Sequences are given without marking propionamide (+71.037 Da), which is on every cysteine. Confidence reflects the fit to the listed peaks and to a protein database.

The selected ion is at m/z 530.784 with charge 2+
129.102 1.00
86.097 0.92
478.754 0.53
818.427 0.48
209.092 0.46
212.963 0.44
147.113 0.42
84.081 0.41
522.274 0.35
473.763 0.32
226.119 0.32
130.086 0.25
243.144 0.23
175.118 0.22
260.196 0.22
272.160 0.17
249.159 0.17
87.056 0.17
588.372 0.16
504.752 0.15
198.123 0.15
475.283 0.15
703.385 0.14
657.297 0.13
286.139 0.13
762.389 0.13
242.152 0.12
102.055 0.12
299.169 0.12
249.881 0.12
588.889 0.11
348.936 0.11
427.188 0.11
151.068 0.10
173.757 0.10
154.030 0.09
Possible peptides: {"NKDDITNLK": "99%"}
Modified residues: none
Explained intensity: 58%
From protein: Cubilin (CUBN, F1MKV7)
Residues: 85-93
Fragment annotation: {"84.081": "K-NH3 immonium", "86.097": "L/I immonium", "87.056": "a1", "129.102": "y1-H2O", "130.086": "y1-NH3", "147.113": "y1", "226.119": "b2-NH3", "243.144": "b2", "260.196": "y2", "473.763": "y8²⁺", "475.283": "y4", "522.274": "precursor-NH3²⁺", "588.372": "y5", "818.427": "y7"}

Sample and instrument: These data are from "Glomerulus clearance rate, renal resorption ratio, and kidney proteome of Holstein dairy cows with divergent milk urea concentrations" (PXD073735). Material from Bos taurus was analysed. The study asks why Holstein dairy cows with high milk urea concentrations have lower renal clearance of urea, uric acid and creatinine. It compares renal clearance and the kidney cortex and medulla proteome of 9 high-milk-urea cows with 9 low-milk-urea cows kept on the same diet. Recorded for this sample: strain: German Holstein; material: kidney cortex and medulla; medium: total mixed ration, 15% crude protein. Digestion protease: trypsin. The instrument was Q Exactive HF.